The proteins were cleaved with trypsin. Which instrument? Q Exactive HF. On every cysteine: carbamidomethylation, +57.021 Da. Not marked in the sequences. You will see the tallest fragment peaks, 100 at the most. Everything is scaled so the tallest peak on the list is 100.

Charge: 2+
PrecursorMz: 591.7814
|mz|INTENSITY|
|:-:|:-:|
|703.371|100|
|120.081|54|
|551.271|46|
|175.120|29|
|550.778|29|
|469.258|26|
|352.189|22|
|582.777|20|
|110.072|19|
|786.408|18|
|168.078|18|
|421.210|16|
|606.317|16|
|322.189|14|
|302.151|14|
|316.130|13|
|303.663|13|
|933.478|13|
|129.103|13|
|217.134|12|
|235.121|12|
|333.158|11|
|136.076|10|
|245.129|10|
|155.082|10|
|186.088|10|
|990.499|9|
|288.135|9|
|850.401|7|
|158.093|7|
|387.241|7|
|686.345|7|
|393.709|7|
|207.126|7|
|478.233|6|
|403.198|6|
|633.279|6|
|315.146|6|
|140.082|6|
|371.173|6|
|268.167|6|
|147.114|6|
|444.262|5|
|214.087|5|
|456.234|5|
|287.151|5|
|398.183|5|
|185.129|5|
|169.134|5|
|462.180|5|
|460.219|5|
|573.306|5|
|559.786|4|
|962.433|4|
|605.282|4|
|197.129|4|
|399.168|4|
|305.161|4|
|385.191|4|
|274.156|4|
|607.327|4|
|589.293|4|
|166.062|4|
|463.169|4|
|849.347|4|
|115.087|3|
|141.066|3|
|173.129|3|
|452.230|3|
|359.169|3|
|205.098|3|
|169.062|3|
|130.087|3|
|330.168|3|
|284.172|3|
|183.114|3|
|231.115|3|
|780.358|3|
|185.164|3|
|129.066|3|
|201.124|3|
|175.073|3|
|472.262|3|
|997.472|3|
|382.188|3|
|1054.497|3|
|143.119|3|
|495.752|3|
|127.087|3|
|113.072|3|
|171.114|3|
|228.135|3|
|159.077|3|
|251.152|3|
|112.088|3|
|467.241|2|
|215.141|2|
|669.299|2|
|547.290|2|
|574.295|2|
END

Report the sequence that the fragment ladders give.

The 2+ precursor ion, m/z 591.7814, has neutral mass 1181.548 Da.

Reading the y ions from the C-terminus, with water plus a proton (19.018) as the start:
y1 175.120: +156.102 = R
y2 322.189: +147.069 = F
y3 469.258: +147.069 = F
y4 606.317: +137.059 = H
y5 703.371: +97.054 = P
y6 850.401: +147.030 = M(+15.99)
y7 997.472: +147.071 = F
y8 1054.497: +57.025 = G
MH+ - last y ion: 128.06 = Q

b series, N-terminal end first, starting from the mass of a proton (1.007):
b2 186.088: +185.081 = a gap consistent with A + N, or G + Q
b3 333.158: +147.070 = F

For the matched peptide, QGFM[Oxidation]PHFFR, the calculated mass is 1181.544 Da.

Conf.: firm
Assigned peaks:
- 110.072: imm H
- 112.088: imm R-NH3
- 120.081: imm F
- 158.093: a(2)
- 168.078: b(2)-H2O
- 169.062: b(2)-NH3
- 175.120: y(1)
- 186.088: b(2)
- 205.098: int. GF
- 207.126: int. PH-CO
- 235.121: int. PH
- 303.663: y(4)++
- 305.161: a(3)
- 315.146: b(3)-H2O
- 316.130: b(3)-NH3
- 322.189: y(2)
- 333.158: b(3)
- 352.189: y(5)++
- 382.188: int. PHF
- 452.230: y(3)-NH3
- 462.180: b(4)-H2O
- 463.169: b(4)-NH3
- 469.258: y(3)
- 559.786: precursor-CH4SO++
- 582.777: precursor-H2O++
- 589.293: y(4)-NH3
- 606.317: y(4)
- 686.345: y(5)-NH3
- 703.371: y(5)
- 786.408: y(6)-CH4SO
- 850.401: y(6)
- 933.478: y(7)-CH4SO
- 990.499: y(8)-CH4SO
- 997.472: y(7)
- 1054.497: y(8)